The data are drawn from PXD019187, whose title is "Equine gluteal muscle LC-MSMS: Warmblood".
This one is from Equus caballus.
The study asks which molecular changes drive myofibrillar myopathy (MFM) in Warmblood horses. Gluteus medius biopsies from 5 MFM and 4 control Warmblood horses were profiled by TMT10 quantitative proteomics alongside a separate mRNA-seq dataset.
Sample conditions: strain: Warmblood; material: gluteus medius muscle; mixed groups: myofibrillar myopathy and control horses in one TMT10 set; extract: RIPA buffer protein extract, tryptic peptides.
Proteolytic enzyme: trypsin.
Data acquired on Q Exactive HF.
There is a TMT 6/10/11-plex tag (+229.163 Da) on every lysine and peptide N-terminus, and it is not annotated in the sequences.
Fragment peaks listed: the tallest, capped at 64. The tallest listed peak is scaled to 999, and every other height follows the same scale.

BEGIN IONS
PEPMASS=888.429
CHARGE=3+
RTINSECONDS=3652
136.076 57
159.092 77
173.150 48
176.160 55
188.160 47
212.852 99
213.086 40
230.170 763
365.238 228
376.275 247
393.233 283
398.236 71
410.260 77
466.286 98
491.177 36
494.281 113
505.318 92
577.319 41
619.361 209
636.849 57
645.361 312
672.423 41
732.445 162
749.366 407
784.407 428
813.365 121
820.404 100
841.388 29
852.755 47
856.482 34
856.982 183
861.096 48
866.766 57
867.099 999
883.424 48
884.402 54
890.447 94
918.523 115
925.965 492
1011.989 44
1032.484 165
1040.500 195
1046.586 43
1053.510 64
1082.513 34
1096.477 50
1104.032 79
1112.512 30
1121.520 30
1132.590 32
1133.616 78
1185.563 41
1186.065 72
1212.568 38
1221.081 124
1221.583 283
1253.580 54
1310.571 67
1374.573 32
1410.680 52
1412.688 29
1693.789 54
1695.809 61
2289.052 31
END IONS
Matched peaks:
376.28,y1 +K
505.32,y2 +E
619.36,y3 +N
732.45,y4 +L
918.52,y5 +W
1046.59,y6 +Q
1133.62,y7 +S
645.36,y8++ +R
784.41,y10++ +YD
890.45,y12++ +PD
925.97,y13++ +A
1011.99,y15++ +GD
393.23,b1 +Y
494.28,b2 +T
813.37,b5 +M(+15.99)GD
884.40,b6 +A
1096.48,b8 +PD
1374.57,b10 +YD
636.85,y8-NH3++
577.32,b3-CH4SO
749.37,b5-CH4SO
820.40,b6-CH4SO
1032.48,b8-CH4SO
1310.57,b10-CH4SO
365.24,a1
466.29,a2
867.10,prec-CH4SO+++
213.09,int. PD
491.18,int. PDYD
136.08,imm. Y
159.09,imm. W
230.17,tag ion
Peptide: YTM(+15.99)GDAPDYDRSQWLNEK, secure, 99%
Modified residues: oxidation on M3; Theoretical neutral mass: 2662.2739 Da; Neutral mass: 2662.265 Da; Residues whose order the peaks leave open: G4-D5, P7-D8, Y9-D10